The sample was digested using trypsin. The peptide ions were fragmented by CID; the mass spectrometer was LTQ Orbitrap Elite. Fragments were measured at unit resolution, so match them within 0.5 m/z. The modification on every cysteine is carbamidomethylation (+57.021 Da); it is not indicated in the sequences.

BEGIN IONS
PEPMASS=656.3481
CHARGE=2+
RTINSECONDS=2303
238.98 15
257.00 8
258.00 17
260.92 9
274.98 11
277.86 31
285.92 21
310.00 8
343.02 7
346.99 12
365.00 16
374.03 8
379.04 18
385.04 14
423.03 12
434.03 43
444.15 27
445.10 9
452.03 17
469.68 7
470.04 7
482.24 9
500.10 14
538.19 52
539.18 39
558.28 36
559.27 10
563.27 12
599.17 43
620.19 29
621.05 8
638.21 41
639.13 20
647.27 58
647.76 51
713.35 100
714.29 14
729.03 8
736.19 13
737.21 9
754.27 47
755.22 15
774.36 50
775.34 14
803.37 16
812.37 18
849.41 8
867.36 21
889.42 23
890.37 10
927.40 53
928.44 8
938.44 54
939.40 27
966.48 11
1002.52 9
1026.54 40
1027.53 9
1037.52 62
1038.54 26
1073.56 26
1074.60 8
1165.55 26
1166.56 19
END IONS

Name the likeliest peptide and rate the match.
{"DAVVDVPQAAAQK": "99%"}

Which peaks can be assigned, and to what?
713.35 y7, 812.37 y8 +V, 927.40 y9 +D, 1026.54 y10 +V, 563.27 y11²⁺ +V, 385.04 b4, 500.10 b5 +D, 599.17 b6 +V, 966.48 b10, 1037.52 b11 +A, 1165.55 b12 +Q, 257.00 y2-H2O, 482.24 b5-H2O, 647.27 precursor-H2O²⁺, 714.29 y7 isotope, 928.44 y9 isotope, 1027.53 y10 isotope, 1038.54 b11 isotope, 1166.56 b12 isotope

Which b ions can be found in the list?
b4, b5, b6, b10, b11 and b12.